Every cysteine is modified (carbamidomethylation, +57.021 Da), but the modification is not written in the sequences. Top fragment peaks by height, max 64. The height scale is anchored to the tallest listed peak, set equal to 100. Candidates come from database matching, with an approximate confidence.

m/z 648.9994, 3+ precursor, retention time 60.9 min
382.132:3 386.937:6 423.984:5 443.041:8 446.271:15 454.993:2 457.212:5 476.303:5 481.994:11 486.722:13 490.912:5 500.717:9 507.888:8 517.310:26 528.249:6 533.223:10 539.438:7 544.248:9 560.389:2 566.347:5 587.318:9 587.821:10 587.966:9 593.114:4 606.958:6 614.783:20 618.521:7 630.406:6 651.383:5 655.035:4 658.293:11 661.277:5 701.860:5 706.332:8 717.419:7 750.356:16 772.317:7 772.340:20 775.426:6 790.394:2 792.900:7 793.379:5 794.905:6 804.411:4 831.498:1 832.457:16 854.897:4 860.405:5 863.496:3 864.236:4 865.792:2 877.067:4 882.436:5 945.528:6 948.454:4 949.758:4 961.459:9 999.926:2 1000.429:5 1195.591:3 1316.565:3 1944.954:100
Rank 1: (-17.03)-QHLDSHAPMLDSLATGLR
Reliability: 90%
PTMs: cyclisation to pyroglutamate on the N-terminus
Molecular formula: C83H133N25O27S
Monoisotopic mass: 1943.9523 Da
Matched intensity: 55%
Cleavages seen: 7 of 17
Precursor neutral mass: 1943.976 Da
Ion assignments:
382.132 3 n/a
386.937 6 n/a
423.984 5 n/a
443.041 8 n/a
446.271 15 y4
454.993 2 n/a
457.212 5 int(PMLD)
476.303 5 n/a
481.994 11 n/a
486.722 13 n/a
490.912 5 n/a
500.717 9 b9²⁺
507.888 8 n/a
517.310 26 y5
528.249 6 n/a
533.223 10 n/a
539.438 7 n/a
544.248 9 int(PMLDS)
560.389 2 n/a
566.347 5 n/a
587.318 9 y11²⁺
587.821 10 y11²⁺ isotope
587.966 9 n/a
593.114 4 n/a
606.958 6 n/a
614.783 20 b11²⁺
618.521 7 n/a
630.406 6 n/a
651.383 5 n/a
655.035 4 n/a
658.293 11 b12²⁺
661.277 5 n/a
701.860 5 n/a
706.332 8 b13-NH3²⁺
717.419 7 y7
750.356 16 b14²⁺
772.317 7 n/a
772.340 20 b7
775.426 6 n/a
790.394 2 n/a
792.900 7 n/a
793.379 5 n/a
794.905 6 n/a
804.411 4 n/a
831.498 1 n/a
832.457 16 y8
854.897 4 n/a
860.405 5 n/a
863.496 3 n/a
864.236 4 n/a
865.792 2 n/a
877.067 4 n/a
882.436 5 n/a
945.528 6 y9
948.454 4 n/a
949.758 4 n/a
961.459 9 n/a
999.926 2 n/a
1000.429 5 b9
1195.591 3 n/a
1316.565 3 n/a
1944.954 100 p

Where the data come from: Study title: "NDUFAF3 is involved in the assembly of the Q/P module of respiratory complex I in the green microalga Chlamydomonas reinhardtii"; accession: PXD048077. This one is from Chlamydomonas reinhardtii. Recorded for this sample: material: purified mitochondria; extract: immunoprecipitation eluate. The enzyme used for digestion was trypsin. Run on Q Exactive.